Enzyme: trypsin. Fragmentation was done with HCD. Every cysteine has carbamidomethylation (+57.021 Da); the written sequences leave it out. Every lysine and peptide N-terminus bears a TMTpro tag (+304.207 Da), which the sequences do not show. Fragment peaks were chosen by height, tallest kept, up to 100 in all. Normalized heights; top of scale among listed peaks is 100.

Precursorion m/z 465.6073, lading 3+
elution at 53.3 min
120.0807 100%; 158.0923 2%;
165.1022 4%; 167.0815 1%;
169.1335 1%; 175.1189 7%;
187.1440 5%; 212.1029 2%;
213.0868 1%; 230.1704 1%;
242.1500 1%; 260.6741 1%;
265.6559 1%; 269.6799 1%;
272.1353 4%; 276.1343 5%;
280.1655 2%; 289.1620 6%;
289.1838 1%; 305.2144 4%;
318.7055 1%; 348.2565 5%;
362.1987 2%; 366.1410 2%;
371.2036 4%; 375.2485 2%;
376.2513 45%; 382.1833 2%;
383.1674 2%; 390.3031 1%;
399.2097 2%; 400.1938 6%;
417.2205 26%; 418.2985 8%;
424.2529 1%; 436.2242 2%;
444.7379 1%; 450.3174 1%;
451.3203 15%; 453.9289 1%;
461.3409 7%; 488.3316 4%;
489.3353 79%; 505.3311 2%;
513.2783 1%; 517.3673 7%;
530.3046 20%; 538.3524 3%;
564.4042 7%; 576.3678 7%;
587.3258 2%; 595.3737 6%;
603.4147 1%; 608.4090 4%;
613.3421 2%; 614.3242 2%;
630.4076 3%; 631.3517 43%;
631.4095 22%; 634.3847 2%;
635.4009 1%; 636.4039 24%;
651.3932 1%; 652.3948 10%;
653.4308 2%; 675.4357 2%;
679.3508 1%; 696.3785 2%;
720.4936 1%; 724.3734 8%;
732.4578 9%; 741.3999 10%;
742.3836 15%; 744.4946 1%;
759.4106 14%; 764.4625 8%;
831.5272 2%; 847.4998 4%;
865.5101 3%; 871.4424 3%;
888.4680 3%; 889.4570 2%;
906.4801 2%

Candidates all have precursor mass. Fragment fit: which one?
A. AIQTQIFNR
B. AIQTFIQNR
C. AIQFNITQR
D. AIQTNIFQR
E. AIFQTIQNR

Choose E, AIFQTIQNR.

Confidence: near certain, 99%
Annotation:
imm. F 120.08
y1-NH3 158.09
y1 175.12
internal-IQ 242.15
y4 2+ 265.66
y2-NH3 272.14
internal-FQ 276.13
y2 289.16
cleaved tag 305.21
a1 348.26
y6-H2O 2+ 371.20
b1 376.25
y3-H2O 399.21
y3-NH3 400.19
y3 417.22
y7-H2O 2+ 444.74
a2 461.34
b2 489.34
y4-NH3 513.28
y4 530.30
a3 608.41
y5-H2O 613.34
y5-NH3 614.32
y5 631.35
b3 636.40
y6-H2O 741.40
y6-NH3 742.38
y6 759.41
b4 764.46
b5-H2O 847.50
b5 865.51
y7-H2O 888.47
y7-NH3 889.46
y7 906.48